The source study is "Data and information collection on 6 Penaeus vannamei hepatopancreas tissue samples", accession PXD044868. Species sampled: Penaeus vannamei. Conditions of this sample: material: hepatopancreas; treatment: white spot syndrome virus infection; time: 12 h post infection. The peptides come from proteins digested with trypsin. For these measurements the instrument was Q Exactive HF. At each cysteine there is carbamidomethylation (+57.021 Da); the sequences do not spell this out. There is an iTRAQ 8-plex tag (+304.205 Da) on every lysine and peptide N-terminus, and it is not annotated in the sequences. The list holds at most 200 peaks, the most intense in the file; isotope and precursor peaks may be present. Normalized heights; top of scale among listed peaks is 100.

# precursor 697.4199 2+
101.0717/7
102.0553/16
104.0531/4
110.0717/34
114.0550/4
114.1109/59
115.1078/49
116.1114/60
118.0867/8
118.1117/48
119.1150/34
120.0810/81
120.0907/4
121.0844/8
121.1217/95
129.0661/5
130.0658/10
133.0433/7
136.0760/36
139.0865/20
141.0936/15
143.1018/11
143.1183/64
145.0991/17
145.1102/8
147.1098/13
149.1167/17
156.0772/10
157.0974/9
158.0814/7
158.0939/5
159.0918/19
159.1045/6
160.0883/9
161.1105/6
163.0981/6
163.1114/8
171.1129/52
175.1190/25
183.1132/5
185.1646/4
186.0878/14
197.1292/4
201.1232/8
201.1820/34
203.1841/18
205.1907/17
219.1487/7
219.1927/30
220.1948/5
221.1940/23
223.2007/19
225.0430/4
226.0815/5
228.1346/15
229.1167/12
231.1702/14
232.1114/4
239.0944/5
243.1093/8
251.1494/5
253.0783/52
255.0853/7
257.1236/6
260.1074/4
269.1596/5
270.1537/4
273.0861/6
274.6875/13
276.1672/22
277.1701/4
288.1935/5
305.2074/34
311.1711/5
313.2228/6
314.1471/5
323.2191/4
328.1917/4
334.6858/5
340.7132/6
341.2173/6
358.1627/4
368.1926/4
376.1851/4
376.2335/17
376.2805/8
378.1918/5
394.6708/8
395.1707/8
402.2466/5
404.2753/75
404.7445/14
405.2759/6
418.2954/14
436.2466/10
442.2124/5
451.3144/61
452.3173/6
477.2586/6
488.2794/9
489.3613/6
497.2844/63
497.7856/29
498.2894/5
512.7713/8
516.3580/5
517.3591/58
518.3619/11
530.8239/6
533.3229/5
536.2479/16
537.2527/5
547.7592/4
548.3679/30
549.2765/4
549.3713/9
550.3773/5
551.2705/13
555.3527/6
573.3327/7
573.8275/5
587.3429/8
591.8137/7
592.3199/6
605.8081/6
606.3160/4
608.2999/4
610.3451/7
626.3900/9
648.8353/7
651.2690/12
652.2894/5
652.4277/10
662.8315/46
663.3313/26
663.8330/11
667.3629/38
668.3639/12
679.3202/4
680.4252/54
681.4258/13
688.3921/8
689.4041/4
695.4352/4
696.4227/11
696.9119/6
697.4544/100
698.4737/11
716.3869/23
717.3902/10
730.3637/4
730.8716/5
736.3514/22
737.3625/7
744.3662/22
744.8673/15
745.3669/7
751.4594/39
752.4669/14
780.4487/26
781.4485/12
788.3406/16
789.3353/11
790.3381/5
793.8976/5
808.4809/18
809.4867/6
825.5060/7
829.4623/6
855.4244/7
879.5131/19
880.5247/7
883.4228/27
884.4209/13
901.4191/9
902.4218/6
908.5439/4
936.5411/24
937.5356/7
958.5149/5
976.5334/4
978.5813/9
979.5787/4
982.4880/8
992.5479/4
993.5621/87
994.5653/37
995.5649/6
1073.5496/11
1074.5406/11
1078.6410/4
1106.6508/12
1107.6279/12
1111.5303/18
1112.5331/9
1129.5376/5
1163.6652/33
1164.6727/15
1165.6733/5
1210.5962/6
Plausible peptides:
1) VLYAGQGIGLV | 99%
Modifications: only the fixed ones
Formula: C58[13C]7H108N15[15N]O17
Intensity explained: 32%
Backbone bonds with an ion: 9 of 10
Precursor neutral mass: 1392.825 Da
Peptide ends: one end was not made by the enzyme
Annotated peaks:
231.1702	y2 +LV
288.1935	y3 +G
404.2753	b1 +V
517.3591	b2 +L
680.4252	b3 +Y
751.4594	b4 +A
808.4809	b5 +G
936.5411	b6 +Q
993.5621	b7 +G
1106.6508	b8 +I
1163.6652	b9 +G
976.5334	b7-NH3
376.2805	a1
489.3613	a2
652.4277	a3
908.5439	a6
228.1346	internal GIG
243.1093	internal GQG
257.1236	internal AGQ
341.2173	internal GIGL
101.0717	imm(Q)
136.0760	imm(Y)
114.1109	tag reporter
115.1078	tag reporter
116.1114	tag reporter
118.1117	tag reporter
119.1150	tag reporter
121.1217	tag reporter
405.2759	b1 M+1
518.3619	b2 M+1
681.4258	b3 M+1
752.4669	b4 M+1
809.4867	b5 M+1
994.5653	b7 M+1
995.5649	b7 M+2
1164.6727	b9 M+1
1165.6733	b9 M+2